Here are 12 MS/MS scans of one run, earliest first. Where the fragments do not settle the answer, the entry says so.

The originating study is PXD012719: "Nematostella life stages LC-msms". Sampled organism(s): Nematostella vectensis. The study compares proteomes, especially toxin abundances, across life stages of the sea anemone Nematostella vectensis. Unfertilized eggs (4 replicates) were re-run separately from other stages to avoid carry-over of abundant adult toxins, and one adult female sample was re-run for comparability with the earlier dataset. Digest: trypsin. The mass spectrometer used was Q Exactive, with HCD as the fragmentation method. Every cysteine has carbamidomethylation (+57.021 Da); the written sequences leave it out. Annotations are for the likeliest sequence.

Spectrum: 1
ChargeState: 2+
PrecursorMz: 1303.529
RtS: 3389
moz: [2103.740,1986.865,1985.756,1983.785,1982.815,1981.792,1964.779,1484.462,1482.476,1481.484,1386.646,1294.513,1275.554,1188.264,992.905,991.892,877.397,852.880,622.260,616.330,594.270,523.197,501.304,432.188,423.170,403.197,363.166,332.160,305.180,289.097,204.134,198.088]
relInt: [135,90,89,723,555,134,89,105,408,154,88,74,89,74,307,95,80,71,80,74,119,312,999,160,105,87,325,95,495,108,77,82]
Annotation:
| m/z | ion |
|---|---|
| 204.134 | y2 +GK |
| 305.180 | y3 +T |
| 501.304 | y5 +PV |
| 616.330 | y6 +D |
| 877.397 | y8 +TC |
| 1981.792 | y17 |
| 363.166 | b3 +YAQ |
| 523.197 | b4 +C |
| 622.260 | b5 +V |
| 1964.779 | y17-NH3 |
| 594.270 | a5 |
| 289.097 | internal QC |
Possible identities:
#1 YAQCVPCQCYGHSDTCDPVTGK via the M+3 peak [good, 90%]
PTMs: only the fixed ones; Theoretical neutral mass: 2602.0345 Da; Intensity explained: 45%; Source protein: Laminin subunit gamma-1 (NEMVEDRAFT_v1g119462, A7SIF3); Residues: 698-719; Stretches of unproven order: Y1-Q3, P6-D14, T15-C16, P18-V19, G21-K22

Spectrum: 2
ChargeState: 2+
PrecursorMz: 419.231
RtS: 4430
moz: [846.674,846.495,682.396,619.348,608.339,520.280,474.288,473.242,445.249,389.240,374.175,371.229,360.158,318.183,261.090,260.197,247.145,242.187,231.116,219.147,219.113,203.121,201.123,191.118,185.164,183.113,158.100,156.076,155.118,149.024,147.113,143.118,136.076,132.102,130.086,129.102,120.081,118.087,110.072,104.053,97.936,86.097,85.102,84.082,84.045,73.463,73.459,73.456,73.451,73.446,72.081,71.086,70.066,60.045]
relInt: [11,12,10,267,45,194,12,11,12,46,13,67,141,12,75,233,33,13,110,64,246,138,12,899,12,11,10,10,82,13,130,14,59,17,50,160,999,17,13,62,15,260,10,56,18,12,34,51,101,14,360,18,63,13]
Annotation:
| m/z | ion |
|---|---|
| 147.113 | y1 +K |
| 260.197 | y2 +L |
| 389.240 | y3 +E |
| 520.280 | y4 +M |
| 619.348 | y5 +V |
| 219.113 | b2 +AF |
| 318.183 | b3 +V |
| 129.102 | y1-H2O |
| 130.086 | y1-NH3 |
| 242.187 | y2-H2O |
| 371.229 | y3-H2O |
| 191.118 | a2 |
| 203.121 | internal VM-CO |
| 231.116 | internal VM |
| 247.145 | internal FV |
| 261.090 | internal ME |
| 360.158 | internal VME |
| 374.175 | internal MEL |
| 473.242 | internal VMEL |
| 72.081 | Imm-V |
| 84.045 | Imm-E-H2O |
| 84.082 | Imm-K-NH3 |
| 86.097 | Imm-L/I |
| 104.053 | Imm-M |
| 120.081 | Imm-F |
Possible identities:
#1 AFVMELK [firm, 98%]
PTMs: none; Theoretical neutral mass: 836.4466 Da; Intensity explained: 86%; Source protein: Glutamate dehydrogenase (NEMVEDRAFT_v1g169502, A7SE06); Residues: 281-287; Stretches of unproven order: A1-F2

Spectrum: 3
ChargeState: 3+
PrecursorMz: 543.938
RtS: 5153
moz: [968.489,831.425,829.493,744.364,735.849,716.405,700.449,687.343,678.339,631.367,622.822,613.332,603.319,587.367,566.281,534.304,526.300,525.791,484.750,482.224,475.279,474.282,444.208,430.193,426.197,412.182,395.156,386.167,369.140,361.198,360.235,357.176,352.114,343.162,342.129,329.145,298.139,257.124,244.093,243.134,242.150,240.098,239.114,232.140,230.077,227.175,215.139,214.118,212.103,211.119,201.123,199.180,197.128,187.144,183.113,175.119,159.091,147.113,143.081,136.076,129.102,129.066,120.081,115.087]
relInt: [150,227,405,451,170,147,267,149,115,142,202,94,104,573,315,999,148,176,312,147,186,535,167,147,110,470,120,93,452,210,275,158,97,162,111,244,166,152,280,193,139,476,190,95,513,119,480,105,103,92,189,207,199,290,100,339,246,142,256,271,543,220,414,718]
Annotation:
| m/z | ion |
|---|---|
| 147.113 | y1 +K |
| 360.235 | y3 +GR |
| 603.319 | y5 +QD |
| 716.405 | y6 +L |
| 831.425 | y7 +D |
| 968.489 | y8 +H |
| 484.750 | y8++ |
| 566.281 | y9++ +Y |
| 622.822 | y10++ +L |
| 687.343 | y11++ +E |
| 744.364 | y12++ +N |
| 143.081 | b1 +(+43.01)-V |
| 257.124 | b2 +N |
| 386.167 | b3 +E |
| 129.102 | y1-H2O |
| 678.339 | y11-H2O++ |
| 735.849 | y12-NH3++ |
| 239.114 | b2-H2O |
| 240.098 | b2-NH3 |
| 369.140 | b3-NH3 |
| 482.224 | b4-NH3 |
| 115.087 | a1 |
| 357.176 | internal NEL |
| 136.076 | Imm-Y |
Possible identities:
#1 (+43.01)-VNELYHDLQDGRK [fair, 65%]

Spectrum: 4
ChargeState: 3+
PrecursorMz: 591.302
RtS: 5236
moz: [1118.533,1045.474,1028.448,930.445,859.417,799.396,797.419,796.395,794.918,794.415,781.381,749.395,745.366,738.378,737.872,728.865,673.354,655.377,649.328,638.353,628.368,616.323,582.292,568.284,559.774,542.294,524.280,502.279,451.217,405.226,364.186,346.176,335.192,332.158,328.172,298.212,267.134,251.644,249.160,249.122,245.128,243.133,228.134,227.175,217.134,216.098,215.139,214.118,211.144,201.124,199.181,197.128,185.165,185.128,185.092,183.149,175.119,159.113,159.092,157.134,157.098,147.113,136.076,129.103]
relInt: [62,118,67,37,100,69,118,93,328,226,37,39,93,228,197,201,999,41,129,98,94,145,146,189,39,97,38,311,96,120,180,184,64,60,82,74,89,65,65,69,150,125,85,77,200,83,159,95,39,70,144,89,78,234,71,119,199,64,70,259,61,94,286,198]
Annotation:
| m/z | ion |
|---|---|
| 175.119 | y1 +R |
| 405.226 | y3 +MV |
| 502.279 | y4 +P |
| 251.644 | y4++ |
| 616.323 | y5 +N |
| 745.366 | y6 +E |
| 859.417 | y7 +N |
| 930.445 | y8 +A |
| 1045.474 | y9 +D |
| 542.294 | b5 |
| 655.377 | b6 +L |
| 243.133 | y4-NH3++ |
| 1028.448 | y9-NH3 |
| 524.280 | b5-H2O |
| 638.353 | b6-NH3 |
Possible identities:
#1 QLSVNLADANENPMVR via the M+1 peak [firm, 99%]
PTMs: none; Theoretical neutral mass: 1769.8730 Da; Intensity explained: 19%; Source protein: Deoxyhypusine hydroxylase (NEMVEDRAFT_v1g167688, A7S8F4); Residues: 207-222; Stretches of unproven order: Q1-N5, M14-V15

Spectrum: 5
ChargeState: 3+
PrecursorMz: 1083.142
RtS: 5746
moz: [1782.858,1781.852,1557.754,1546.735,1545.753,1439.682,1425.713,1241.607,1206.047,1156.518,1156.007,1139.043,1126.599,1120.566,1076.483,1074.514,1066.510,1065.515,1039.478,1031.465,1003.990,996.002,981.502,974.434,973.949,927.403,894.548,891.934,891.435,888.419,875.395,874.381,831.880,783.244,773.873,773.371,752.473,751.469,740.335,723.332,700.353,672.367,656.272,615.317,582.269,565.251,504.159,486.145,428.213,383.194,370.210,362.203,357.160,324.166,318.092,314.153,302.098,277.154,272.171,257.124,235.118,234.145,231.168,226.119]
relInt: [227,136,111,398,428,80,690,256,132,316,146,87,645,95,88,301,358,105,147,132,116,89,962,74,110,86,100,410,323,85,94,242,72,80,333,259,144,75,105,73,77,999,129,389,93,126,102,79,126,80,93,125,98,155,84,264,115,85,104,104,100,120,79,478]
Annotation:
| m/z | ion |
|---|---|
| 234.145 | y2 +SK |
| 362.203 | y3 +Q |
| 672.367 | y6 +PNV |
| 981.502 | y9 +PPD |
| 1545.753 | y14 |
| 773.371 | y14++ |
| 1156.007 | y21++ |
| 314.153 | b3-H2O |
| 1076.483 | parent-NH3+++ |
| 302.098 | internal DGE |
| 318.092 | internal SDD |
| 565.251 | internal PSWGH |
| 773.873 | y14++ M+1 |
| 1156.518 | y21++ M+1 |
Possible identities:
#1 MSISDDGEVSYDGDEVPSWGHPPDPNVQSK via the M+3 peak [tentative, 60%]

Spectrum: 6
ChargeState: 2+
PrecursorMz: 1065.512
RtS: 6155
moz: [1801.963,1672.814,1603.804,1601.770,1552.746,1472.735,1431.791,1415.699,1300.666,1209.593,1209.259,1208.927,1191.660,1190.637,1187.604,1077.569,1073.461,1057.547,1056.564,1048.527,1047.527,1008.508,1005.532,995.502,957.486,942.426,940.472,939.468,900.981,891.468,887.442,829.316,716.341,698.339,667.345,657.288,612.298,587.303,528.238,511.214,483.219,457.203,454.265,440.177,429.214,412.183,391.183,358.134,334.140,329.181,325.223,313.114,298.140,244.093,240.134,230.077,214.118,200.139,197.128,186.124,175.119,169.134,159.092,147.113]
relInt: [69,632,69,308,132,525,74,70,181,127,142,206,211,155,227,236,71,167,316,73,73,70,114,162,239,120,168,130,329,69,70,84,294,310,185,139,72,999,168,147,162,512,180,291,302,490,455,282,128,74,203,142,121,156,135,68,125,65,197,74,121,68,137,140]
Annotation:
| m/z | ion |
|---|---|
| 391.183 | y3 +KED |
| 587.303 | y5 +PV |
| 716.341 | y6 +E |
| 957.486 | y8 +QI |
| 1056.564 | y9 +V |
| 1187.604 | y10 +M |
| 1300.666 | y11 +I |
| 1415.699 | y12 +D |
| 1472.735 | y13 +G |
| 1601.770 | y14 +E |
| 1672.814 | y15 +A |
| 244.093 | b3 +AGD |
| 358.134 | b4 +N |
| 457.203 | b5 +V |
| 528.238 | b6 +A |
| 657.288 | b7 +E |
| 829.316 | b9 +GD |
| 942.426 | b10 +I |
| 1073.461 | b11 +M |
| 698.339 | y6-H2O |
| 939.468 | y8-H2O |
| 940.472 | y8-NH3 |
| 440.177 | b5-NH3 |
| 511.214 | b6-NH3 |
| 169.134 | internal PV-CO |
| 186.124 | internal NV-CO |
| 197.128 | internal PV |
| 214.118 | internal NV |
| 230.077 | internal DN |
| 325.223 | internal PVK |
| 454.265 | internal EPVK |
Possible identities:
#1 AGDNVAEGDIMVQIEPVKED via the M+1 peak [firm, 99%]
PTMs: none; Theoretical neutral mass: 2127.9994 Da; Intensity explained: 62%; Source protein: Propionyl-CoA carboxylase alpha chain, mitochondrial (NEMVEDRAFT_v1g171935, A7SLP5); Residues: 691-710; Stretches of unproven order: A1-D3, Q13-I14, P16-V17, K18-D20

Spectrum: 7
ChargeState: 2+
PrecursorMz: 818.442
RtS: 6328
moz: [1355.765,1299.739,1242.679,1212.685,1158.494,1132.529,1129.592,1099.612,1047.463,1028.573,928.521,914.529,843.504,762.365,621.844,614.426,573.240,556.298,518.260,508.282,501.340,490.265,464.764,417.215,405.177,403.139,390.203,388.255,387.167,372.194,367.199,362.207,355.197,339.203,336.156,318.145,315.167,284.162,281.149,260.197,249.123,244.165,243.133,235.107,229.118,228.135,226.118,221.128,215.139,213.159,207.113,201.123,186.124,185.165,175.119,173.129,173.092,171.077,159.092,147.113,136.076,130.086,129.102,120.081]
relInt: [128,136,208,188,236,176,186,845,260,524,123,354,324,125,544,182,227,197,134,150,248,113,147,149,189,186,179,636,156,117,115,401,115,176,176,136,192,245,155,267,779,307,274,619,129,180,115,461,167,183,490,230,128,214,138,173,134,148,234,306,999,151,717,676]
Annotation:
| m/z | ion |
|---|---|
| 147.113 | y1 +K |
| 260.197 | y2 +L |
| 388.255 | y4 +GA |
| 501.340 | y5 +I |
| 614.426 | y6 +L |
| 914.529 | y9 +AND |
| 1028.573 | y10 +N |
| 1099.612 | y11 +A |
| 1212.685 | y12 +L |
| 235.107 | b2 +YA |
| 336.156 | b3 +T |
| 129.102 | y1-H2O |
| 130.086 | y1-NH3 |
| 318.145 | b3-H2O |
| 405.177 | b4-H2O |
| 518.260 | b5-H2O |
| 207.113 | a2 |
| 136.076 | Imm-Y |
Possible identities:
#1 YATSLANANDLIGALK via the M+1 peak [firm, 99%]
PTMs: none; Theoretical neutral mass: 1633.8675 Da; Intensity explained: 41%; Source protein: Phosphoacetylglucosamine mutase (NEMVEDRAFT_v1g242391, A7S2H7); Residues: 92-107; Stretches of unproven order: Y1-A2, A8-D10, G13-A14

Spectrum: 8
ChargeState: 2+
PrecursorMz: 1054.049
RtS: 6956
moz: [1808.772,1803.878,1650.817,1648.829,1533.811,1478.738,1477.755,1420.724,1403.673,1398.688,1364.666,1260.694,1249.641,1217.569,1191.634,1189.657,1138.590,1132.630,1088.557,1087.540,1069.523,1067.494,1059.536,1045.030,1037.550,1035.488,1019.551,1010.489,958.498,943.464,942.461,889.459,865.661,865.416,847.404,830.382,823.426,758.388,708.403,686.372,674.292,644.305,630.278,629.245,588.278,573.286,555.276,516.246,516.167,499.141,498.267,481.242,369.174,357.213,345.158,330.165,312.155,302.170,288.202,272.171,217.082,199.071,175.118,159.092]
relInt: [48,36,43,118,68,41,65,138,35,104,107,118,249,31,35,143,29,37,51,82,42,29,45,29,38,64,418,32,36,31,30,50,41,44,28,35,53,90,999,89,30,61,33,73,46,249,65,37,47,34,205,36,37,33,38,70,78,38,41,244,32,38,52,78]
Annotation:
| m/z | ion |
|---|---|
| 175.118 | y1 +R |
| 272.171 | y2 +P |
| 498.267 | y4 +PE |
| 708.403 | y6 +PI |
| 823.426 | y7 +D |
| 1019.551 | y9 +PV |
| 1132.630 | y10 +L |
| 1189.657 | y11 +G |
| 1260.694 | y12 +A |
| 1420.724 | y13 +C |
| 1533.811 | y14 +L |
| 1648.829 | y15 +D |
| 847.404 | b7 |
| 481.242 | y4-NH3 |
| 1478.738 | b14-H2O |
| 1045.030 | parent-H2O++ |
| 312.155 | internal PVD |
| 345.158 | internal LCA |
| 357.213 | internal LKD |
Possible identities:
#1 (+43.01)-SSLKDLCAGLPVDPIPEPR [fair, 80%]
#2 SSLK(+43.01)DLCAGLPVDPIPEPR [speculative, 5%]
The peaks do not settle the modification site.
Source protein: Urocanate hydratase (NEMVEDRAFT_v1g239590, A7RNH9); Residues: 2-20

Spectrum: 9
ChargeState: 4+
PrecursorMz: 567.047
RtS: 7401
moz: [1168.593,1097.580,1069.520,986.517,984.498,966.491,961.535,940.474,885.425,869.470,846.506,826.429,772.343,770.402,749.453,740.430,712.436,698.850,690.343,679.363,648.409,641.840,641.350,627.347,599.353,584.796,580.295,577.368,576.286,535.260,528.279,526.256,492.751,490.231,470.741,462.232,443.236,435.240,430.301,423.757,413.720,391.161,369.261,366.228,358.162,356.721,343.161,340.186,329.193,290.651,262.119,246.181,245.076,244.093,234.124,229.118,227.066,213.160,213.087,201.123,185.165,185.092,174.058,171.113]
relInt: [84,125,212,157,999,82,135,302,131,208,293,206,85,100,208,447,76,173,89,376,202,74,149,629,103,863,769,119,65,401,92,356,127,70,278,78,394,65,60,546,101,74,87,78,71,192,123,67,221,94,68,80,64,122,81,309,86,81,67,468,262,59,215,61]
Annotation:
| m/z | ion |
|---|---|
| 329.193 | y3 +GPR |
| 443.236 | y4 +N |
| 580.295 | y5 +H |
| 290.651 | y5++ |
| 679.363 | y6 +V |
| 340.186 | y6++ |
| 826.429 | y7 +F |
| 413.720 | y7++ |
| 940.474 | y8 +N |
| 470.741 | y8++ |
| 1069.520 | y9 +E |
| 535.260 | y9++ |
| 1168.593 | y10 +V |
| 584.796 | y10++ |
| 698.850 | y12++ +DI |
| 213.160 | b2 +VL |
| 369.261 | b3 +R |
| 627.347 | b5 +EE |
| 740.430 | b6 +L |
| 869.470 | b7 +E |
| 435.240 | b7++ |
| 984.498 | b8 +D |
| 492.751 | b8++ |
| 1097.580 | b9 +I |
| 462.232 | y8-NH3++ |
| 526.256 | y9-H2O++ |
| 576.286 | y10-NH3++ |
| 690.343 | y12-NH3++ |
| 966.491 | b8-H2O |
| 185.165 | a2 |
| 599.353 | a5 |
| 712.436 | a6 |
| 201.123 | internal DI-CO |
| 227.066 | internal ED-H2O |
| 229.118 | internal DI |
| 234.124 | internal NF-CO |
| 244.093 | internal EN |
| 245.076 | internal ED |
| 262.119 | internal NF |
| 343.161 | internal VEN |
| 358.162 | internal LED |
| 391.161 | internal ENF |
| 490.231 | internal VENF |
| 528.279 | internal LREE |
Possible identities:
#1 VLREELEDIVENFVHNGPR [firm, 99%]
PTMs: none; Theoretical neutral mass: 2264.1549 Da; Intensity explained: 77%; Source protein: Class II aldolase/adducin N-terminal domain-containing protein (NEMVEDRAFT_v1g99928, A7S0I1); Residues: 23-41; Stretches of unproven order: V1-L2, G17-R19

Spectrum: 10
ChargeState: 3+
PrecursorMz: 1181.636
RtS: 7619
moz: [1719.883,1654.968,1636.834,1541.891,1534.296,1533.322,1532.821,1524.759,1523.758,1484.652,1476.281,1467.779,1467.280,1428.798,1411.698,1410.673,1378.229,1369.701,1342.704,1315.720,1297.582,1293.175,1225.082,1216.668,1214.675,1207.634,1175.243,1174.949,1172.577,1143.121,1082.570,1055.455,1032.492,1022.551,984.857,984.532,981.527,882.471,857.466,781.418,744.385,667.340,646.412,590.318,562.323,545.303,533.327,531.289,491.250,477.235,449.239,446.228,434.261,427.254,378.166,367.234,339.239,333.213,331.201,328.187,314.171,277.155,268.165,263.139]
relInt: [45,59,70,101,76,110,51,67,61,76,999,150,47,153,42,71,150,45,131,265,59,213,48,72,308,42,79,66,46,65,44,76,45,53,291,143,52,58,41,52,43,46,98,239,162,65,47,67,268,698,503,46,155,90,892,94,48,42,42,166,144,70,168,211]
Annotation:
| m/z | ion |
|---|---|
| 333.213 | y3 +VSK |
| 434.261 | y4 +T |
| 533.327 | y5 +V |
| 646.412 | y6 +L |
| 1214.675 | y11 |
| 1315.720 | y12 +T |
| 1428.798 | y13 +L |
| 1541.891 | y14 +L |
| 1654.968 | y15 +L |
| 1143.121 | y21++ |
| 1207.634 | y22++ +E |
| 1293.175 | y24++ +GN |
| 1342.704 | y25++ +V |
| 1378.229 | y26++ +A |
| 1476.281 | y28++ +PV |
| 1532.821 | y29++ +I |
| 263.139 | b2 +YV |
| 378.166 | b3 +D |
| 477.235 | b4 +V |
| 590.318 | b5 +I |
| 1369.701 | y26-NH3++ |
| 1467.280 | y28-H2O++ |
| 1467.779 | y28-NH3++ |
| 449.239 | a4 |
| 562.323 | a5 |
| 1174.949 | parent-H2O+++ |
| 268.165 | internal PVA |
| 314.171 | internal VDV |
| 328.187 | internal DVI |
| 367.234 | internal PVAV |
| 427.254 | internal VDVI |
| 1533.322 | y29++ M+1 |
Possible identities:
#1 YVDVIPVAVGNEGSEDELLLLTPNKNDLVTVSK via the M+2 peak [firm, 99%]
PTMs: none; Theoretical neutral mass: 3539.8611 Da; Intensity explained: 74%; Source protein: VWFA domain-containing protein (NEMVEDRAFT_v1g207953, A7S7E3); Residues: 434-466; Stretches of unproven order: Y1-V2, P6-V7, G10-N11, G13-L18, P23-D27, V31-K33

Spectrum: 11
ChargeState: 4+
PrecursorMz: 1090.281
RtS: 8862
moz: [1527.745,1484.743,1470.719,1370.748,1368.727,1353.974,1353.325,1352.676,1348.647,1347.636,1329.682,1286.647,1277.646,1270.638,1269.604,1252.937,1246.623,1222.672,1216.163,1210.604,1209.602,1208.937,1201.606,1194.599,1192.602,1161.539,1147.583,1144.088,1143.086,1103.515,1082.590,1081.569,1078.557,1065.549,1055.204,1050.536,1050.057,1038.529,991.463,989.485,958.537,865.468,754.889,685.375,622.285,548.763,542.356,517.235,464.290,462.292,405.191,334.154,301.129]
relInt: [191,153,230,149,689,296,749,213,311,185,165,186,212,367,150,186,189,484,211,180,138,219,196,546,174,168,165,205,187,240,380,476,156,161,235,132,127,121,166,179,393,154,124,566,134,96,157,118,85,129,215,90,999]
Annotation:
| m/z | ion |
|---|---|
| 1222.672 | y11 |
| 685.375 | y12++ +F |
| 1144.088 | y20++ |
| 1269.604 | y22++ +HN |
| 1470.719 | y26++ |
| 1208.937 | y32+++ |
| 1352.676 | y36+++ |
| 301.129 | b2 +NW |
| 1192.602 | y21-NH3++ |
Possible identities:
#1 NWSNTEGQLSWISMALHNPDVLCFADFPSHQVSVDILK via the M+2 peak [tentative, 55%]

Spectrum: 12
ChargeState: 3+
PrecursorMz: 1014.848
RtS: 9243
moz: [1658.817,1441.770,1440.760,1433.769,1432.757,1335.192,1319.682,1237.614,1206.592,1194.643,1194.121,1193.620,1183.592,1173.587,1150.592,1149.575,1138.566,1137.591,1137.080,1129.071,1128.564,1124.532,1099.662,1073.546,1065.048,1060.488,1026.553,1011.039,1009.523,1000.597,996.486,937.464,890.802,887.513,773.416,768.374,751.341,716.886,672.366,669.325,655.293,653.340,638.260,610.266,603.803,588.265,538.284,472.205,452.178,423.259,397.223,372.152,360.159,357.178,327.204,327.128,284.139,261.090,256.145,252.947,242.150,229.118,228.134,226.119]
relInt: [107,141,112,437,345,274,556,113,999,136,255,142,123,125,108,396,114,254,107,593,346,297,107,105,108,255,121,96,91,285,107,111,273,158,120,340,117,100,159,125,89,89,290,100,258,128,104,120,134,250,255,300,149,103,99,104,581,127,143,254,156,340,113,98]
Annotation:
| m/z | ion |
|---|---|
| 423.259 | y3 +YIK |
| 538.284 | y4 +D |
| 669.325 | y5 +M |
| 1149.575 | y9 |
| 1206.592 | y10 +G |
| 603.803 | y10++ |
| 1319.682 | y11 +L |
| 1432.757 | y12 +I |
| 716.886 | y12++ |
| 773.416 | y13++ +I |
| 1193.620 | y20++ |
| 1335.192 | y22++ +PW |
| 372.152 | b4 |
| 655.293 | b6 +PW |
| 768.374 | b7 +I |
| 1137.591 | b10 +QQL |
| 1137.080 | b20++ |
| 452.178 | b5-NH3 |
| 638.260 | b6-NH3 |
| 751.341 | b7-NH3 |
| 1128.564 | b20-NH3++ |
| 229.118 | internal LD |
| 242.150 | internal IQ |
| 256.145 | internal PW-CO |
| 284.139 | internal PW |
| 357.178 | internal QLD |
| 397.223 | internal PWI |
| 472.205 | internal QLDD |
| 653.340 | internal PWIQQ |
| 1129.071 | b20-NH3++ M+1 |
| 1194.121 | y20++ M+1 |
| 1433.769 | y12 M+1 |
Possible identities:
#1 AEGNPWIQQLDDQIILGPFHVMDYIK via the M+2 peak [good, 95%]
PTMs: none; Theoretical neutral mass: 3039.5164 Da; Intensity explained: 66%; Source protein: Disease resistance R13L4/SHOC-2-like LRR domain-containing protein (NEMVEDRAFT_v1g173264, A7SQP8); Residues: 213-238; Stretches of unproven order: A1-N4, P5-W6, Q8-L10, D11-Q13, P18-H20, Y24-K26